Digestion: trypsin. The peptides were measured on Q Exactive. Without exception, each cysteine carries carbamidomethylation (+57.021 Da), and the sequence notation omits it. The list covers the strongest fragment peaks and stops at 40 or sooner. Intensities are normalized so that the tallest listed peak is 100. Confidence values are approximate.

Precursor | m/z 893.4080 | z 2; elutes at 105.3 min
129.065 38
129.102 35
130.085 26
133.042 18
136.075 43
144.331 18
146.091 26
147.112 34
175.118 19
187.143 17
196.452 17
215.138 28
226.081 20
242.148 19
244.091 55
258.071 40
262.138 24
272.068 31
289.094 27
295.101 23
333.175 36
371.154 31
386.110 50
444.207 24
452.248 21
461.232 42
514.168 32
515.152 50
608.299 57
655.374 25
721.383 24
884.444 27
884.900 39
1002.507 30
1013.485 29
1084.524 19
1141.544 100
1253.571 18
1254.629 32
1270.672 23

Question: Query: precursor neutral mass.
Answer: First m/z − 1.00728, then × 2: 1784.801 Da.

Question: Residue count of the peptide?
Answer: Residues: 15.

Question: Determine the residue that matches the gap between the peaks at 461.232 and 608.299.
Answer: gap=147.067; residue=phenylalanine (F); residue mass=147.068

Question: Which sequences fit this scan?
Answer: {"QCNELGAEYLFQADK": "99%"}

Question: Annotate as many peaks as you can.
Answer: int(GA) (129.065) | y1-H2O (129.102) | y1-NH3 (130.085) | imm(C(cam)) (133.042) | imm(Y) (136.075) | y1 (147.112) | int(NE-H2O) (226.081) | int(LGA) (242.148) | int(NE) (244.091) | y2 (262.138) | b2-NH3 (272.068) | b2 (289.094) | y3 (333.175) | b3-NH3 (386.110) | y4-NH3 (444.207) | y4 (461.232) | b4-H2O (514.168) | b4-NH3 (515.152) | y5 (608.299) | y6 (721.383) | y7 (884.444) | y8 (1013.485) | y9 (1084.524) | y10 (1141.544) | y11 (1254.629)